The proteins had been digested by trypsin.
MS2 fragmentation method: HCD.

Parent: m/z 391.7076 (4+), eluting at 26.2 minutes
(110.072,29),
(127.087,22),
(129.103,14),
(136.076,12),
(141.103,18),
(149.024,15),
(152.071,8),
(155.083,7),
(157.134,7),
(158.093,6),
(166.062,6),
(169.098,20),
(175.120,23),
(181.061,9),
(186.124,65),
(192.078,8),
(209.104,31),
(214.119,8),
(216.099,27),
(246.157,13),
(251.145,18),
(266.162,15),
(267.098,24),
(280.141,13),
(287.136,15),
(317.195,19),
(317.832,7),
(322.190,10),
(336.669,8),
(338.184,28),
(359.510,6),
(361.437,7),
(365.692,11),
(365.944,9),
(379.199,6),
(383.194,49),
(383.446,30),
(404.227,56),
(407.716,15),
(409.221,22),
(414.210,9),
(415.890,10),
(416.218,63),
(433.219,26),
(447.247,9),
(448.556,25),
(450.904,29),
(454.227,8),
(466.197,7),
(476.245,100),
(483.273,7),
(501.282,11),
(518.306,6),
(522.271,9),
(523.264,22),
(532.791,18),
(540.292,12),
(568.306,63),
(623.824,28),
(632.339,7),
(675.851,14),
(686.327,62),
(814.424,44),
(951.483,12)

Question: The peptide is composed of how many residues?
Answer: Number of residues: 13.

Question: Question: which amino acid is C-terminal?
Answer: R (arginine).

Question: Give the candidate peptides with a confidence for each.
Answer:
  NVSQAIHKYNAYR, firm, 99%

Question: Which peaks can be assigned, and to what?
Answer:
y1 175.120
y2 338.184
y3 409.221
y4 523.264
y5 686.327
y6 814.424
y6++ 407.716
y7 951.483
y7++ 476.245
y7+++ 317.832
y8++ 532.791
y9++ 568.306
y10++ 632.339
y11++ 675.851
y11+++ 450.904
b2 214.119
y1-NH3 158.093
y10-NH3++ 623.824
a2 186.124
int(SQ) 216.099
int(HK) 266.162
int(SQA) 287.136
int(AIH) 322.190
Imm-H 110.072
Imm-Y 136.076

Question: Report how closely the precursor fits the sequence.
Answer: Referenced to the computed m/z of 391.7061, the error is +3.8 ppm.

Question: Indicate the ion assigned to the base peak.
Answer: The signal at m/z 476.245 corresponds to y7++, namely the last 7 residues (HKYNAYR), charge 2+.

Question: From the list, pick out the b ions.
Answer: b2.

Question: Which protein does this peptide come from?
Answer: DNA polymerase beta (POLB, P06746), residues 28 to 40.